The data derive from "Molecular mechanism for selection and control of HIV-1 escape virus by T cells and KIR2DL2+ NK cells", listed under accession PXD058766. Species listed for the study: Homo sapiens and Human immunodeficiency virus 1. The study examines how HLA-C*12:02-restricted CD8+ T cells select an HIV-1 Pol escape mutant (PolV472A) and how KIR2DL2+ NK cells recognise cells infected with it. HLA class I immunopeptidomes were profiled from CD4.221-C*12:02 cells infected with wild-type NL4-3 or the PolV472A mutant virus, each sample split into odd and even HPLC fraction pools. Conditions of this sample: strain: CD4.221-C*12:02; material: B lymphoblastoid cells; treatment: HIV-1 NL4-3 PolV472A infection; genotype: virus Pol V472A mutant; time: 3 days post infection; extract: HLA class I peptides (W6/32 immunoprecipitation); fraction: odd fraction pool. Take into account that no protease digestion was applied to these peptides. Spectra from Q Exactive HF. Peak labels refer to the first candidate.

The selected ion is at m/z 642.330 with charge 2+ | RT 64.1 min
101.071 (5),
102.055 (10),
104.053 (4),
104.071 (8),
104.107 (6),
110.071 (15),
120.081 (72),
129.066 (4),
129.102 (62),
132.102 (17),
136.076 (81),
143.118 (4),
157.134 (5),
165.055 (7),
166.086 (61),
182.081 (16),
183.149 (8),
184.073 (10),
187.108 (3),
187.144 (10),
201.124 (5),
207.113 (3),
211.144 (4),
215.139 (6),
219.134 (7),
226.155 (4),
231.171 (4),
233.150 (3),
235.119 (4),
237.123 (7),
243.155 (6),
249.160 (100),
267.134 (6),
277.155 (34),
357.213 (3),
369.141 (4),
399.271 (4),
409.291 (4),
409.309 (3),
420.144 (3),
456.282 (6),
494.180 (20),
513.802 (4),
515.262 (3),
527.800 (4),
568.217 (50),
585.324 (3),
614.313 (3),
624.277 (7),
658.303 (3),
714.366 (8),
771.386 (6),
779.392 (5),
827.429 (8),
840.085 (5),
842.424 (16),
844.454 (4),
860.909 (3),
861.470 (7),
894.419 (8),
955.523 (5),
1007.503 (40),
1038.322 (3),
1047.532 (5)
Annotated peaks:
101.071: int. GA-28
102.055: imm E
120.081: imm F
129.066: int. GA
136.076: imm Y
166.086: y(1)
237.123: y(2)
249.160: a(2)
277.155: b(2)
357.213: int. LDK
456.282: int. LDKV
515.262: b(9)-18^2+
779.392: y(7)
861.470: b(7)
894.419: y(8)
1007.503: y(9)
1047.532: b(9)
Candidates, best first:
1) YILDKVEEGAF (very strong, 99%)
Theoretical neutral mass: 1282.6445 Da; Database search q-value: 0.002; Organism: Homo sapiens; Residues whose order the peaks leave open: Y1-I2, K5-E7, E8-G9